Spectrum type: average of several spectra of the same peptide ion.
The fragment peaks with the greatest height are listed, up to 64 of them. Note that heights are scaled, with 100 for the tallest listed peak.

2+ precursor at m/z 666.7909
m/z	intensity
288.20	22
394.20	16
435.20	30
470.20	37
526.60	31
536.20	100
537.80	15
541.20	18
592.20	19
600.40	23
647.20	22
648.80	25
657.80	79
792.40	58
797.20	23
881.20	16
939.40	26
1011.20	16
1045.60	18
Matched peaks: 288.20 y2; 435.20 y3; 536.20 y4; 792.40 y6; 939.40 y7; 470.20 y7²⁺; 394.20 b3; 541.20 b4; 797.20 b6; 600.40 y9-H2O²⁺; 657.80 parent-H2O²⁺
Interpretation: DFMM(ox)QQTM(ox)LR
Estimated probability: 99%
Elemental formula: C54H89N15O18S3
Calculated monoisotopic mass: 1331.5672 Da
Share of listed intensity explained: 73%
Bonds covered: 5 of 9
Stretches of unproven order: D1-M3, L9-R10

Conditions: The sample derives from Danio rerio. The fragments were produced by CID. Low-resolution MS/MS; allow 0.5 m/z on fragment masses.